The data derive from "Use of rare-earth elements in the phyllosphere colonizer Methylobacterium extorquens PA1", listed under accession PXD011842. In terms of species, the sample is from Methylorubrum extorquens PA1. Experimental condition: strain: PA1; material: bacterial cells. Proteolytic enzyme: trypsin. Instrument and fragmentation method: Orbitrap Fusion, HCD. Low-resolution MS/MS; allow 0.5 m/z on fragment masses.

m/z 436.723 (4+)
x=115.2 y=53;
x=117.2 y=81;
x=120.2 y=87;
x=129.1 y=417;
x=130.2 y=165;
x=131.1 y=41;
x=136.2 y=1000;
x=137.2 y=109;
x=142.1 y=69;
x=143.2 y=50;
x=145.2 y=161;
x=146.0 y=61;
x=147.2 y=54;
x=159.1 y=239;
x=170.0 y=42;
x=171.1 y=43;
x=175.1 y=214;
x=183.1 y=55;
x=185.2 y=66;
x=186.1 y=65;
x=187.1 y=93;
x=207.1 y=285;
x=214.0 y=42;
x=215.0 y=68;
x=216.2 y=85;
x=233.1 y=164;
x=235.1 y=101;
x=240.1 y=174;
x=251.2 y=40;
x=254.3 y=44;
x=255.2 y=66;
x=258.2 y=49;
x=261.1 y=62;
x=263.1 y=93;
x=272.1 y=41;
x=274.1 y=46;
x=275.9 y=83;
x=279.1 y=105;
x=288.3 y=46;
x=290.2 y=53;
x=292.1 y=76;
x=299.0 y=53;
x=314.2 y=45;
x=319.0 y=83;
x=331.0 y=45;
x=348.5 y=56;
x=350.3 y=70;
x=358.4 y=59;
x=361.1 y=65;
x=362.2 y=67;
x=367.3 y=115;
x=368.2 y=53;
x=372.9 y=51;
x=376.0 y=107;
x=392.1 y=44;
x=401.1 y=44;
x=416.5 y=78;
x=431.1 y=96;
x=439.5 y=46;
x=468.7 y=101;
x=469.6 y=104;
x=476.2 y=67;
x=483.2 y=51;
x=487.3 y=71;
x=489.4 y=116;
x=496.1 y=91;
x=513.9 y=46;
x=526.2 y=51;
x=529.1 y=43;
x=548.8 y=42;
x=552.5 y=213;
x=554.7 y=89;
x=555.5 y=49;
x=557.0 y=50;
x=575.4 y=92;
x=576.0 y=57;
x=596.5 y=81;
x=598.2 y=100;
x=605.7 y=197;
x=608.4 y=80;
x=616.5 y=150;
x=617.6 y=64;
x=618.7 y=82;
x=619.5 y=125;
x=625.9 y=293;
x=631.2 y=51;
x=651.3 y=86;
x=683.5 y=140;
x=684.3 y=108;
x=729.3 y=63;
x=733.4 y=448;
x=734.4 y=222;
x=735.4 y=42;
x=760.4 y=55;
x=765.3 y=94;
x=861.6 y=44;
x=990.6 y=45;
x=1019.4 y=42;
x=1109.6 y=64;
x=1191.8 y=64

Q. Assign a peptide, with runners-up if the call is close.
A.
* SGAYDFIEKPFKADR - 99%

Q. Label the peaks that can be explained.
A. {"175.1": "y1 +R", "290.2": "y2 +D", "489.4": "y4 +KA", "319.0": "y5++ +F", "733.4": "y6 +P", "367.3": "y6++", "861.6": "y7 +K", "990.6": "y8 +E", "496.1": "y8++", "552.5": "y9++ +I", "625.9": "y10++ +F", "765.3": "y12++ +YD", "145.2": "b2 +SG", "216.2": "b3 +A", "554.7": "b10++", "476.2": "b5-H2O", "117.2": "a2", "619.5": "b11-H2O++ or y5-NH3", "683.5": "y11++ or b12-H2O++", "120.2": "imm(F)", "136.2": "imm(Y)", "734.4": "y6 M+1"}

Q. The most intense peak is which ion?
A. The ion imm(Y) accounts for m/z 136.2: the immonium ion of tyrosine.